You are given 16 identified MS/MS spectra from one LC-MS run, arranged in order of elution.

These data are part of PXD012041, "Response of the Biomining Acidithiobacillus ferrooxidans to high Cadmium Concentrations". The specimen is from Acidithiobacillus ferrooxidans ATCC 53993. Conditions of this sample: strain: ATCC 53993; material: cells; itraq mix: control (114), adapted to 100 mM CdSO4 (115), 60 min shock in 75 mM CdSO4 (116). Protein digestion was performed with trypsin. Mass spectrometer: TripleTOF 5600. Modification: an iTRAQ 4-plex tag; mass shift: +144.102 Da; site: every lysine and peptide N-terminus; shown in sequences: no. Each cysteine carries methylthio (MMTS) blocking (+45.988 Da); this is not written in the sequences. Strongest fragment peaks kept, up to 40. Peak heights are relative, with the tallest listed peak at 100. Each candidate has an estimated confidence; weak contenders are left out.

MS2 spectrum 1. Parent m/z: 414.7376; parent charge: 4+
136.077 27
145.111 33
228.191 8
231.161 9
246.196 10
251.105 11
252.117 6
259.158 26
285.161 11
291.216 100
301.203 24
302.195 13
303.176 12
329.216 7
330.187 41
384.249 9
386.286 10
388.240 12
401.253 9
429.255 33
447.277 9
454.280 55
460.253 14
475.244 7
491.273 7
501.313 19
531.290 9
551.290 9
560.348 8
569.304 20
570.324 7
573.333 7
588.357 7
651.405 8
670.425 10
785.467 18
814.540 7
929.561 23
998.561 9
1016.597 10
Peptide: NAVLKDSADYK
Probability correct: 99%
Competing matches: none found
PTMs: only the fixed ones
Precursor error: -2.6 ppm
Species: Acidithiobacillus ferrooxidans
Assignments:
136.077 27 Y immonium
145.111 33 n/a
228.191 8 n/a
231.161 9 a1
246.196 10 n/a
251.105 11 n/a
252.117 6 n/a
259.158 26 n/a
285.161 11 y3(2+)
291.216 100 y1
301.203 24 n/a
302.195 13 a2
303.176 12 n/a
329.216 7 n/a
330.187 41 b2
384.249 9 n/a
386.286 10 internal-LK
388.240 12 n/a
401.253 9 n/a
429.255 33 b3
447.277 9 n/a
454.280 55 y2
460.253 14 n/a
475.244 7 n/a
491.273 7 n/a
501.313 19 internal-LKD
531.290 9 n/a
551.290 9 y3-H2O
560.348 8 n/a
569.304 20 y3
570.324 7 n/a
573.333 7 n/a
588.357 7 n/a
651.405 8 n/a
670.425 10 n/a
785.467 18 n/a
814.540 7 b5
929.561 23 b6
998.561 9 n/a
1016.597 10 b7

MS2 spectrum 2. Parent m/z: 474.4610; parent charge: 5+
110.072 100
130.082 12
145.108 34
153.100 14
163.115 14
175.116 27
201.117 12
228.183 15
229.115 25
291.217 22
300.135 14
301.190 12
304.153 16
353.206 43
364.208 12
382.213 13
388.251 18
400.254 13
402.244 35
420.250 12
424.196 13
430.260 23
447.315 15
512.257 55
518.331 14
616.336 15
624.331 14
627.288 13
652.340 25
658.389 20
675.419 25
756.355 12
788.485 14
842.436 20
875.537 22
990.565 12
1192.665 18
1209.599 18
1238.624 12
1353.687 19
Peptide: AHPMALLHPEKVEDAHER
Probability correct: 90%
Competing matches: none found
PTMs: only the fixed ones
Precursor error: +13.7 ppm
Assignments:
110.072 100 H immonium
130.082 12 n/a
145.108 34 intact tag
153.100 14 n/a
163.115 14 n/a
175.116 27 y1
201.117 12 n/a
228.183 15 n/a
229.115 25 n/a
291.217 22 n/a
300.135 14 internal-PMA
301.190 12 n/a
304.153 16 n/a
353.206 43 b2
364.208 12 n/a
382.213 13 n/a
388.251 18 n/a
400.254 13 n/a
402.244 35 n/a
420.250 12 n/a
424.196 13 y3-NH3
430.260 23 n/a
447.315 15 n/a
512.257 55 y4
518.331 14 n/a
616.336 15 n/a
624.331 14 n/a
627.288 13 y5
652.340 25 b5
658.389 20 n/a
675.419 25 n/a
756.355 12 n/a
788.485 14 n/a
842.436 20 internal-PEKVED
875.537 22 n/a
990.565 12 n/a
1192.665 18 n/a
1209.599 18 n/a
1238.624 12 y9-H2O
1353.687 19 y10

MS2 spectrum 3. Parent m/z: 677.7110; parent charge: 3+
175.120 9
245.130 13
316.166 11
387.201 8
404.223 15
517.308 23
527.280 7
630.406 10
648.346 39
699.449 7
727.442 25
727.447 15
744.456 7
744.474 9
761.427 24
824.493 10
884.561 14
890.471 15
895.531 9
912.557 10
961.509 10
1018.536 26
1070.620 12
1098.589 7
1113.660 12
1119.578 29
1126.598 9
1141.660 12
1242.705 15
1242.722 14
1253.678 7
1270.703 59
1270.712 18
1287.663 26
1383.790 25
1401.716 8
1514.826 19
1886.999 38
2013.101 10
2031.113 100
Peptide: KGRNPATGAEIMIAASR
Probability correct: 95%
Competing matches: none found
PTMs: only the fixed ones
Precursor error: -9.2 ppm
Species: Acidithiobacillus ferrooxidans
Assignments:
175.120 9 y1
245.130 13 internal-IM
316.166 11 internal-MIA
387.201 8 y4-NH3
404.223 15 y4
517.308 23 y5
527.280 7 n/a
630.406 10 n/a
648.346 39 y6
699.449 7 n/a
727.442 25 n/a
727.447 15 b4-NH3
744.456 7 n/a
744.474 9 b4
761.427 24 y7
824.493 10 b5-NH3
884.561 14 a6
890.471 15 y8
895.531 9 b6-NH3
912.557 10 b6
961.509 10 y9
1018.536 26 y10
1070.620 12 b8
1098.589 7 n/a
1113.660 12 n/a
1119.578 29 y11
1126.598 9 n/a
1141.660 12 b9
1242.705 15 a10
1242.722 14 n/a
1253.678 7 b10-NH3
1270.703 59 n/a
1270.712 18 b10
1287.663 26 y13
1383.790 25 b11
1401.716 8 y14
1514.826 19 b12
1886.999 38 n/a
2013.101 10 n/a
2031.113 100 n/a

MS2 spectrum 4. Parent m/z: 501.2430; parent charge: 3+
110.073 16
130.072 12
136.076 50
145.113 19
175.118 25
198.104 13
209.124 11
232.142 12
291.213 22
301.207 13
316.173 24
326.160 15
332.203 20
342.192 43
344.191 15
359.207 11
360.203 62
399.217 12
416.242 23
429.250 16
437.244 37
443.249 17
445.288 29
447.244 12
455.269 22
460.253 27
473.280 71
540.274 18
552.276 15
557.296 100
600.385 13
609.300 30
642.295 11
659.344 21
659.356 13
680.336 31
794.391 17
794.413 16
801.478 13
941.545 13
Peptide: RDWGYAGDYVR
Probability correct: 99%
Competing matches: none found
PTMs: only the fixed ones
Precursor error: -10.6 ppm
Species: Acidithiobacillus ferrooxidans
Assignments:
110.073 16 n/a
130.072 12 n/a
136.076 50 Y immonium
145.113 19 n/a
175.118 25 y1
198.104 13 n/a
209.124 11 n/a
232.142 12 n/a
291.213 22 n/a
301.207 13 b1
316.173 24 n/a
326.160 15 n/a
332.203 20 n/a
342.192 43 n/a
344.191 15 n/a
359.207 11 n/a
360.203 62 n/a
399.217 12 b2-NH3
416.242 23 b2
429.250 16 n/a
437.244 37 y3
443.249 17 n/a
445.288 29 n/a
447.244 12 n/a
455.269 22 n/a
460.253 27 n/a
473.280 71 n/a
540.274 18 n/a
552.276 15 y4
557.296 100 n/a
600.385 13 n/a
609.300 30 y5
642.295 11 n/a
659.344 21 b4
659.356 13 n/a
680.336 31 y6
794.391 17 n/a
794.413 16 n/a
801.478 13 n/a
941.545 13 n/a

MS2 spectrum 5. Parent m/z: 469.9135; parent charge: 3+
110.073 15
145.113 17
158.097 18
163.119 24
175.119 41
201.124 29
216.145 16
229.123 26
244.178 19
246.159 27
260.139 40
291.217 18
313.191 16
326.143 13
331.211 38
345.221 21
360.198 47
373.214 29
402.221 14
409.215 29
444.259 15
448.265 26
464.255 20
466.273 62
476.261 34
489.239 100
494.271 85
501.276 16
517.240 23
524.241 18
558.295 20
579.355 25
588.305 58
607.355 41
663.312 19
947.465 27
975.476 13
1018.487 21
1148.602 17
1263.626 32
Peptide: DLAGGGLRDFSR
Probability correct: 99%
Competing matches: none found
PTMs: only the fixed ones
Precursor error: -14.3 ppm
Species: Acidithiobacillus ferrooxidans
Assignments:
110.073 15 n/a
145.113 17 n/a
158.097 18 n/a
163.119 24 n/a
175.119 41 y1
201.124 29 n/a
216.145 16 n/a
229.123 26 n/a
244.178 19 n/a
246.159 27 n/a
260.139 40 b1
291.217 18 n/a
313.191 16 n/a
326.143 13 n/a
331.211 38 n/a
345.221 21 a2
360.198 47 n/a
373.214 29 b2
402.221 14 n/a
409.215 29 y3
444.259 15 b3
448.265 26 n/a
464.255 20 n/a
466.273 62 n/a
476.261 34 n/a
489.239 100 n/a
494.271 85 n/a
501.276 16 b4
517.240 23 n/a
524.241 18 y4
558.295 20 b5
579.355 25 n/a
588.305 58 n/a
607.355 41 n/a
663.312 19 y5-NH3
947.465 27 y9-NH3
975.476 13 n/a
1018.487 21 y10-NH3
1148.602 17 y11
1263.626 32 n/a

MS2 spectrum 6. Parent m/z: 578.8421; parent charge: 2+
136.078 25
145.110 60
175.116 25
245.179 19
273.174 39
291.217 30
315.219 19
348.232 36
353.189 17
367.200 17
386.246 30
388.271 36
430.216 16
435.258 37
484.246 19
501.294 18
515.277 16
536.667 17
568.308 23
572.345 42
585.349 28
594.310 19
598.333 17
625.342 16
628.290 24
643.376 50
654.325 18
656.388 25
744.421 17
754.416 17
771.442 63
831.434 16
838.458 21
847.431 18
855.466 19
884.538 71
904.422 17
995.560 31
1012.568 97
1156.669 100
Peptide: QLQAAIAAAR
Probability correct: 99%
Competing matches: none found
PTMs: only the fixed ones
Precursor error: -12.9 ppm
Species: Acidithiobacillus ferrooxidans
Assignments:
136.078 25 n/a
145.110 60 n/a
175.116 25 y1
245.179 19 n/a
273.174 39 n/a
291.217 30 n/a
315.219 19 n/a
348.232 36 n/a
353.189 17 n/a
367.200 17 n/a
386.246 30 b2
388.271 36 n/a
430.216 16 n/a
435.258 37 n/a
484.246 19 n/a
501.294 18 n/a
515.277 16 n/a
536.667 17 n/a
568.308 23 b4-NH3
572.345 42 y6
585.349 28 b4
594.310 19 n/a
598.333 17 n/a
625.342 16 n/a
628.290 24 n/a
643.376 50 y7
654.325 18 n/a
656.388 25 b5
744.421 17 n/a
754.416 17 y8-NH3
771.442 63 y8
831.434 16 n/a
838.458 21 n/a
847.431 18 n/a
855.466 19 n/a
884.538 71 y9
904.422 17 n/a
995.560 31 n/a
1012.568 97 n/a
1156.669 100 n/a

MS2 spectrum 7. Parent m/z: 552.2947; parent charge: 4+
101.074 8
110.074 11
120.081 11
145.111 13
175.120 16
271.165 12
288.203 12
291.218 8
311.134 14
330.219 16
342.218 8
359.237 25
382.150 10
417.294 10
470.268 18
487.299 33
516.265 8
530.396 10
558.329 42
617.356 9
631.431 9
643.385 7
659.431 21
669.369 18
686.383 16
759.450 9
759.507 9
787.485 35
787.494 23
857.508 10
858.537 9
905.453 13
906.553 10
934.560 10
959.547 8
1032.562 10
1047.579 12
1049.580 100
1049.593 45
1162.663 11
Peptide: KLEQFDIADGDQAQAIR
Probability correct: 99%
Competing matches: none found
PTMs: only the fixed ones
Precursor error: -6.2 ppm
Species: Acidithiobacillus ferrooxidans
Assignments:
101.074 8 n/a
110.074 11 n/a
120.081 11 F immonium
145.111 13 intact tag
175.120 16 y1
271.165 12 n/a
288.203 12 y2
291.218 8 n/a
311.134 14 n/a
330.219 16 b3(2+)
342.218 8 y3-NH3
359.237 25 y3
382.150 10 n/a
417.294 10 n/a
470.268 18 y4-NH3
487.299 33 y4
516.265 8 n/a
530.396 10 b2
558.329 42 y5
617.356 9 b8(2+)
631.431 9 a3
643.385 7 n/a
659.431 21 b3
669.369 18 y6-NH3
686.383 16 y6
759.450 9 n/a
759.507 9 n/a
787.485 35 n/a
787.494 23 b4
857.508 10 n/a
858.537 9 n/a
905.453 13 n/a
906.553 10 n/a
934.560 10 b5
959.547 8 n/a
1032.562 10 b6-NH3
1047.579 12 n/a
1049.580 100 n/a
1049.593 45 b6
1162.663 11 b7

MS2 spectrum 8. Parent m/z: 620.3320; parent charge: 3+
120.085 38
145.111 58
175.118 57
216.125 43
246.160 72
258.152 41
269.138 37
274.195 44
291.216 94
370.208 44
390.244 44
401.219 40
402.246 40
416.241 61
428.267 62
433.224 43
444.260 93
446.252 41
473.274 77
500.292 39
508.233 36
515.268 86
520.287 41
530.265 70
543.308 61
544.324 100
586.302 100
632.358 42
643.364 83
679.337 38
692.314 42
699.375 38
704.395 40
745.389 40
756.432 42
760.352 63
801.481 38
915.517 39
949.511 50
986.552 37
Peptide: ANANAVSTAAVITLNER
Probability correct: 90%
Competing matches: none found
PTMs: only the fixed ones
Precursor error: -15.5 ppm
Species: Acidithiobacillus ferrooxidans
Assignments:
120.085 38 n/a
145.111 58 n/a
175.118 57 y1
216.125 43 n/a
246.160 72 n/a
258.152 41 n/a
269.138 37 n/a
274.195 44 n/a
291.216 94 n/a
370.208 44 n/a
390.244 44 n/a
401.219 40 b3
402.246 40 n/a
416.241 61 n/a
428.267 62 n/a
433.224 43 n/a
444.260 93 n/a
446.252 41 n/a
473.274 77 n/a
500.292 39 n/a
508.233 36 n/a
515.268 86 b4
520.287 41 n/a
530.265 70 n/a
543.308 61 n/a
544.324 100 n/a
586.302 100 b5
632.358 42 n/a
643.364 83 n/a
679.337 38 n/a
692.314 42 n/a
699.375 38 n/a
704.395 40 n/a
745.389 40 n/a
756.432 42 n/a
760.352 63 n/a
801.481 38 n/a
915.517 39 y8
949.511 50 n/a
986.552 37 y9

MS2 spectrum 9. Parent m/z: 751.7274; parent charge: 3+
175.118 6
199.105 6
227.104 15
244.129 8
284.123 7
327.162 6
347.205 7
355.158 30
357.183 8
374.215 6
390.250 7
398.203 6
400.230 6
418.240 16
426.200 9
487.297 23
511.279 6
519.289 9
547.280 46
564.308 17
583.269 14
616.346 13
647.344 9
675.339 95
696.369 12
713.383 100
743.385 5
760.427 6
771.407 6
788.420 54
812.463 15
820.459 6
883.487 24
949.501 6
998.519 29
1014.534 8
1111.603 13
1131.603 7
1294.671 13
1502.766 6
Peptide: TTAEQLPEQLDAVPEGAALR
Probability correct: 99%
Competing matches: none found
PTMs: only the fixed ones
Precursor error: -7.4 ppm
Species: Acidithiobacillus ferrooxidans
Assignments:
175.118 6 y1
199.105 6 n/a
227.104 15 n/a
244.129 8 n/a
284.123 7 internal-PEG
327.162 6 n/a
347.205 7 b2
355.158 30 internal-PEQ
357.183 8 n/a
374.215 6 n/a
390.250 7 a3
398.203 6 n/a
400.230 6 b3-H2O
418.240 16 b3
426.200 9 n/a
487.297 23 y5
511.279 6 n/a
519.289 9 a4
547.280 46 b4
564.308 17 n/a
583.269 14 internal-PEQLD
616.346 13 y6
647.344 9 a5
675.339 95 b5
696.369 12 y7-NH3
713.383 100 y7
743.385 5 n/a
760.427 6 a6
771.407 6 b6-NH3
788.420 54 b6
812.463 15 y8
820.459 6 n/a
883.487 24 y9
949.501 6 n/a
998.519 29 y10
1014.534 8 b8
1111.603 13 y11
1131.603 7 n/a
1294.671 13 n/a
1502.766 6 n/a

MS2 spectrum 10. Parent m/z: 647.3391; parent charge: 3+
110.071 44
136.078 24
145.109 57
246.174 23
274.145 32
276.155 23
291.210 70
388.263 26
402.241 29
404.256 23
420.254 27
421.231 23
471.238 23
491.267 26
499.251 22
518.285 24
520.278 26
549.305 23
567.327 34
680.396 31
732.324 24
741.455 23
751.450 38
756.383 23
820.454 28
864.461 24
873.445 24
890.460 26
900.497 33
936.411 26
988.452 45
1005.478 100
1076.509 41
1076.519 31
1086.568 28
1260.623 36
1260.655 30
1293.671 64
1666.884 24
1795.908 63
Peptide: EMLSREDAIALFEK
Probability correct: 99%
Competing matches: none found
PTMs: only the fixed ones
Precursor error: -19.2 ppm
Species: Acidithiobacillus ferrooxidans
Assignments:
110.071 44 n/a
136.078 24 n/a
145.109 57 intact tag
246.174 23 n/a
274.145 32 n/a
276.155 23 n/a
291.210 70 y1
388.263 26 n/a
402.241 29 y2-H2O
404.256 23 n/a
420.254 27 y2
421.231 23 n/a
471.238 23 n/a
491.267 26 n/a
499.251 22 n/a
518.285 24 b3
520.278 26 n/a
549.305 23 y3-H2O
567.327 34 y3
680.396 31 n/a
732.324 24 n/a
741.455 23 n/a
751.450 38 y5
756.383 23 n/a
820.454 28 n/a
864.461 24 n/a
873.445 24 n/a
890.460 26 b6
900.497 33 n/a
936.411 26 n/a
988.452 45 b7-NH3
1005.478 100 b7
1076.509 41 n/a
1076.519 31 b8
1086.568 28 n/a
1260.623 36 b10
1260.655 30 n/a
1293.671 64 n/a
1666.884 24 y13
1795.908 63 n/a

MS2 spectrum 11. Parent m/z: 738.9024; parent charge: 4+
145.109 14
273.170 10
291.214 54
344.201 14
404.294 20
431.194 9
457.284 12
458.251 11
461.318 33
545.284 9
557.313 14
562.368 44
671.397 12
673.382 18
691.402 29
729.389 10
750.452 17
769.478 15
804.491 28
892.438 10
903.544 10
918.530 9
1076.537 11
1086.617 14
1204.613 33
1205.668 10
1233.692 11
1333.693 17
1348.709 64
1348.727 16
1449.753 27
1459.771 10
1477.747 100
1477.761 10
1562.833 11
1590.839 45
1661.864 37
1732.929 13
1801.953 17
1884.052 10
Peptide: QAIHRPAPAFDELAASTEVLETGIK
Probability correct: 99%
Competing matches: none found
PTMs: only the fixed ones
Precursor error: -5.2 ppm
Species: Acidithiobacillus ferrooxidans
Assignments:
145.109 14 intact tag
273.170 10 b1
291.214 54 y1
344.201 14 b2
404.294 20 y2
431.194 9 n/a
457.284 12 b3
458.251 11 n/a
461.318 33 y3
545.284 9 n/a
557.313 14 n/a
562.368 44 y4
671.397 12 n/a
673.382 18 y12-NH3(2+)
691.402 29 y5
729.389 10 n/a
750.452 17 b5
769.478 15 n/a
804.491 28 y6
892.438 10 n/a
903.544 10 n/a
918.530 9 b7
1076.537 11 n/a
1086.617 14 b9
1204.613 33 n/a
1205.668 10 n/a
1233.692 11 b10
1333.693 17 n/a
1348.709 64 n/a
1348.727 16 b11
1449.753 27 n/a
1459.771 10 b12-H2O
1477.747 100 n/a
1477.761 10 b12
1562.833 11 n/a
1590.839 45 b13
1661.864 37 b14
1732.929 13 b15
1801.953 17 b16-H2O
1884.052 10 n/a

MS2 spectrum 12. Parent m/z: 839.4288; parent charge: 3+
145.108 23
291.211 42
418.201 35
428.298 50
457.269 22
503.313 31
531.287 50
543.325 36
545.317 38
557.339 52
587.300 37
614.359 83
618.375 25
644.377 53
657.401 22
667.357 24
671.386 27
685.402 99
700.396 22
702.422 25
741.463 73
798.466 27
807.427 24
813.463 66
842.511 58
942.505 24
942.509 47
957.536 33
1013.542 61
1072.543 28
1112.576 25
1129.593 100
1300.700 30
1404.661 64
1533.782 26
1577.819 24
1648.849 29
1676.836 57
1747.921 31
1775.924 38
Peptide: VLAEGAQEAVGSMGDDTPVAVLSR
Probability correct: 99%
Competing matches: none found
PTMs: only the fixed ones
Precursor error: -2.6 ppm
Species: Acidithiobacillus ferrooxidans
Assignments:
145.108 23 intact tag
291.211 42 n/a
418.201 35 n/a
428.298 50 b3
457.269 22 y4-NH3
503.313 31 n/a
531.287 50 n/a
543.325 36 n/a
545.317 38 n/a
557.339 52 b4
587.300 37 n/a
614.359 83 b5
618.375 25 n/a
644.377 53 n/a
657.401 22 n/a
667.357 24 n/a
671.386 27 n/a
685.402 99 b6
700.396 22 n/a
702.422 25 n/a
741.463 73 y7
798.466 27 n/a
807.427 24 n/a
813.463 66 b7
842.511 58 y8
942.505 24 b8
942.509 47 n/a
957.536 33 y9
1013.542 61 b9
1072.543 28 y10
1112.576 25 y11-NH3
1129.593 100 y11
1300.700 30 n/a
1404.661 64 y14
1533.782 26 n/a
1577.819 24 n/a
1648.849 29 n/a
1676.836 57 n/a
1747.921 31 n/a
1775.924 38 n/a

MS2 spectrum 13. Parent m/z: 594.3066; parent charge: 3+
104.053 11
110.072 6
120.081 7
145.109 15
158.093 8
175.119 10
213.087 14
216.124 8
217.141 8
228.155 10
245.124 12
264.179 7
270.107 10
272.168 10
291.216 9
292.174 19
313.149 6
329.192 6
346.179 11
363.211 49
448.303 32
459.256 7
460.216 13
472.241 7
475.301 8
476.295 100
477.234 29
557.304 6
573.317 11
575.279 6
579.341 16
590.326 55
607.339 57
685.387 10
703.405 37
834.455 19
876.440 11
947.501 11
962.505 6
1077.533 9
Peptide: FALMPDGAMLINTSR
Probability correct: 99%
Competing matches: none found
PTMs: only the fixed ones
Precursor error: -8.6 ppm
Species: Acidithiobacillus ferrooxidans
Assignments:
104.053 11 M immonium
110.072 6 n/a
120.081 7 F immonium
145.109 15 intact tag
158.093 8 y1-NH3
175.119 10 y1
213.087 14 internal-PD
216.124 8 n/a
217.141 8 n/a
228.155 10 n/a
245.124 12 y2-NH3
264.179 7 a1
270.107 10 internal-PDG
272.168 10 n/a
291.216 9 n/a
292.174 19 b1
313.149 6 n/a
329.192 6 n/a
346.179 11 y3-NH3
363.211 49 b2
448.303 32 a3
459.256 7 n/a
460.216 13 y4-NH3
472.241 7 n/a
475.301 8 n/a
476.295 100 b3
477.234 29 y4
557.304 6 n/a
573.317 11 n/a
575.279 6 n/a
579.341 16 a4
590.326 55 y5
607.339 57 b4
685.387 10 y6-H2O
703.405 37 y6
834.455 19 y7
876.440 11 b7
947.501 11 n/a
962.505 6 y9
1077.533 9 y10

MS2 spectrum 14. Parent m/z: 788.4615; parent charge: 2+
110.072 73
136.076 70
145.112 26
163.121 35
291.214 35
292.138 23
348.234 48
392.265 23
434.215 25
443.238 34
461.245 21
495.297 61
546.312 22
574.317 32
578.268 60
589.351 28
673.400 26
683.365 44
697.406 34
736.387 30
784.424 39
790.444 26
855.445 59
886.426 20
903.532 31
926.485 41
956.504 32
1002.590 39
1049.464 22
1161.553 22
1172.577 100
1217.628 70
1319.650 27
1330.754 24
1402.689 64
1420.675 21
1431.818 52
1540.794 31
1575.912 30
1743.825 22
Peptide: TNTLVIFINQIR
Probability correct: 90%
Competing matches: none found
PTMs: only the fixed ones
Precursor error: -11.5 ppm
Species: Acidithiobacillus ferrooxidans
Assignments:
110.072 73 n/a
136.076 70 n/a
145.112 26 n/a
163.121 35 n/a
291.214 35 n/a
292.138 23 n/a
348.234 48 n/a
392.265 23 n/a
434.215 25 n/a
443.238 34 b3-H2O
461.245 21 b3
495.297 61 n/a
546.312 22 n/a
574.317 32 b4
578.268 60 n/a
589.351 28 n/a
673.400 26 b5
683.365 44 n/a
697.406 34 n/a
736.387 30 n/a
784.424 39 n/a
790.444 26 y6
855.445 59 n/a
886.426 20 n/a
903.532 31 y7
926.485 41 n/a
956.504 32 n/a
1002.590 39 y8
1049.464 22 n/a
1161.553 22 n/a
1172.577 100 n/a
1217.628 70 n/a
1319.650 27 n/a
1330.754 24 y11
1402.689 64 n/a
1420.675 21 n/a
1431.818 52 n/a
1540.794 31 n/a
1575.912 30 prec
1743.825 22 n/a

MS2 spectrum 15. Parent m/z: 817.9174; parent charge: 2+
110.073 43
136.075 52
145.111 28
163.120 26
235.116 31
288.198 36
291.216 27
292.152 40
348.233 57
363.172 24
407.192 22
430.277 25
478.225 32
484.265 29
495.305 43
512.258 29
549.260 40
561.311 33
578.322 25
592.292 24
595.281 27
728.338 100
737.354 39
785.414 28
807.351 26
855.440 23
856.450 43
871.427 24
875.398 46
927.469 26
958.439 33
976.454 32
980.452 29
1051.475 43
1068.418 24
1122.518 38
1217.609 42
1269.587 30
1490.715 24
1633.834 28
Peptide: LCAAMVAGIPDDLR
Probability correct: 90%
Competing matches: none found
PTMs: only the fixed ones
Precursor error: +5.5 ppm
Species: Acidithiobacillus ferrooxidans
Assignments:
110.073 43 n/a
136.075 52 n/a
145.111 28 n/a
163.120 26 n/a
235.116 31 n/a
288.198 36 y2
291.216 27 n/a
292.152 40 n/a
348.233 57 n/a
363.172 24 n/a
407.192 22 b2
430.277 25 n/a
478.225 32 b3
484.265 29 n/a
495.305 43 n/a
512.258 29 n/a
549.260 40 b4
561.311 33 n/a
578.322 25 n/a
592.292 24 n/a
595.281 27 n/a
728.338 100 n/a
737.354 39 n/a
785.414 28 y7
807.351 26 n/a
855.440 23 n/a
856.450 43 y8
871.427 24 n/a
875.398 46 n/a
927.469 26 n/a
958.439 33 n/a
976.454 32 n/a
980.452 29 n/a
1051.475 43 n/a
1068.418 24 n/a
1122.518 38 n/a
1217.609 42 n/a
1269.587 30 n/a
1490.715 24 n/a
1633.834 28 n/a

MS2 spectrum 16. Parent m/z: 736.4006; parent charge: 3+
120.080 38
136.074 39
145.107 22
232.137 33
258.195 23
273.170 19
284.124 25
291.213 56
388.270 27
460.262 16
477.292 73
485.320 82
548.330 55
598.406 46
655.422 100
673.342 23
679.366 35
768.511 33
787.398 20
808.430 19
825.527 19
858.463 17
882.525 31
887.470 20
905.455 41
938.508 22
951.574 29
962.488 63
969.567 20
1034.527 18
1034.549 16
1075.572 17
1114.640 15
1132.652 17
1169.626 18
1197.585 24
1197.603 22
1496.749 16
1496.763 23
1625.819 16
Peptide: IINIGIGGSYLGPEMAWK
Probability correct: 99%
Competing matches: none found
PTMs: only the fixed ones
Precursor error: -12.0 ppm
Species: Acidithiobacillus ferrooxidans
Assignments:
120.080 38 n/a
136.074 39 Y immonium
145.107 22 intact tag
232.137 33 n/a
258.195 23 b1
273.170 19 n/a
284.124 25 internal-GPE
291.213 56 y1
388.270 27 n/a
460.262 16 y2-NH3
477.292 73 y2
485.320 82 b3
548.330 55 y3
598.406 46 b4
655.422 100 b5
673.342 23 n/a
679.366 35 y4
768.511 33 b6
787.398 20 n/a
808.430 19 y5
825.527 19 b7
858.463 17 n/a
882.525 31 n/a
887.470 20 y6-H2O
905.455 41 y6
938.508 22 n/a
951.574 29 b9-H2O
962.488 63 y7
969.567 20 b9
1034.527 18 n/a
1034.549 16 n/a
1075.572 17 y8
1114.640 15 b10-H2O
1132.652 17 b10
1169.626 18 n/a
1197.585 24 n/a
1197.603 22 n/a
1496.749 16 n/a
1496.763 23 n/a
1625.819 16 n/a